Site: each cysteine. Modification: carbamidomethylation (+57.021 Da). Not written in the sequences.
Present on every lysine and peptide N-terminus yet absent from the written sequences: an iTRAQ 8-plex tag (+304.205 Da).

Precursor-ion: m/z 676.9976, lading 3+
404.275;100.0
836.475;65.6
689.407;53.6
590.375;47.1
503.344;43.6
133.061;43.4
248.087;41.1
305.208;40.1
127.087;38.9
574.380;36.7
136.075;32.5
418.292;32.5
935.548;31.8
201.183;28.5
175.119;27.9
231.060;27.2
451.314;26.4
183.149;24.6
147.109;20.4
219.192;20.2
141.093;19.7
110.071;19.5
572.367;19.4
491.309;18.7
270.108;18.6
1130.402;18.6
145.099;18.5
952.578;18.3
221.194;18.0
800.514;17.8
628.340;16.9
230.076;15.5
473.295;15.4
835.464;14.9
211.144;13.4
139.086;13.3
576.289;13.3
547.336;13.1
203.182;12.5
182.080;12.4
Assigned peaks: 182.08: y(1); 1130.40: y(9); 404.28: b(1); 491.31: b(2); 590.38: b(3); 800.51: b(5); 473.30: b(2)-H2O; 572.37: b(3)-H2O; 136.08: immonium Y; 305.21: cleaved tag
Interpretation: VSVPIVSDDECRDAY (prob. 80%)
Observed mass: 2027.971 Da

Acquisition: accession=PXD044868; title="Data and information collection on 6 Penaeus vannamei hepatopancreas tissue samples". Species of origin: Penaeus vannamei. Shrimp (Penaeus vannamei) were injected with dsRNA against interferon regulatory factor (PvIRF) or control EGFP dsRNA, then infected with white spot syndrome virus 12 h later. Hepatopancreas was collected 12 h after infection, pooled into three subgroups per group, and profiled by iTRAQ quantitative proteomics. Sample details: material: hepatopancreas; treatment: white spot syndrome virus infection; time: 12 h post infection. Proteolysis: trypsin. Instrument used: Q Exactive HF.